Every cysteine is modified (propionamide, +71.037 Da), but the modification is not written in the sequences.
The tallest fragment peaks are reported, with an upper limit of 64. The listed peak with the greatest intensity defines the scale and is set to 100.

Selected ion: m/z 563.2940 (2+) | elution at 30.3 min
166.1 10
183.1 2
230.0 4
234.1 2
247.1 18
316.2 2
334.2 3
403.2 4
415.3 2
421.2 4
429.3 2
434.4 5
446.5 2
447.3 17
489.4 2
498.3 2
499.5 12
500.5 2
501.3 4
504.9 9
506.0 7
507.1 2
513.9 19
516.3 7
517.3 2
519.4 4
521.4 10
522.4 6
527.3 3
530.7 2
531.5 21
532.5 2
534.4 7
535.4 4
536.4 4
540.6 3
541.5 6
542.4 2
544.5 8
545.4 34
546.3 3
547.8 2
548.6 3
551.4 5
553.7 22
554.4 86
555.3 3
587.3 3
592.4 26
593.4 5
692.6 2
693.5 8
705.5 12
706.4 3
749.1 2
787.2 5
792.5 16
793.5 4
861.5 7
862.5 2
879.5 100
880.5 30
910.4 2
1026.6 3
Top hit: VM(ox)SSIASSLSK
Certainty: 99%
Not ruled out: none close
Modifications: oxidation on M2; Theoretical neutral mass: 1124.5747 Da; Precursor mass error: -1.1 ppm; Share of listed intensity explained: 63%; Observed mass: 1124.573 Da
Peak labels:
234.1 y2
434.4 y4
521.4 y5
592.4 y6
705.5 y7
792.5 y8
879.5 y9
1026.6 y10
513.9 y10^2
247.1 b2
334.2 b3
421.2 b4
534.4 b5
861.5 y9-H2O
504.9 y10-H2O^2
316.2 b3-H2O
403.2 b4-H2O
516.3 b5-H2O
587.3 b6-H2O
554.4 p-H2O^2
517.3 b5-H2O iso1
593.4 y6 iso1
706.4 y7 iso1
793.5 y8 iso1
880.5 y9 iso1

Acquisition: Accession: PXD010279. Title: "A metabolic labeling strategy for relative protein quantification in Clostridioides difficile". The origin of the sample is Clostridioides difficile 630. The sample: strain: 630Δerm; material: cells; extract: cytosolic protein fraction; medium: brain heart infusion (BHI) complex medium; time: late exponential phase; internal standard: 15N-labelled cells grown on 15N-CDCM. Protein digestion was performed with trypsin. Precursors were fragmented using CID; instrument: LTQ Orbitrap Velos. MS2 resolution: low (0.5 m/z tolerance).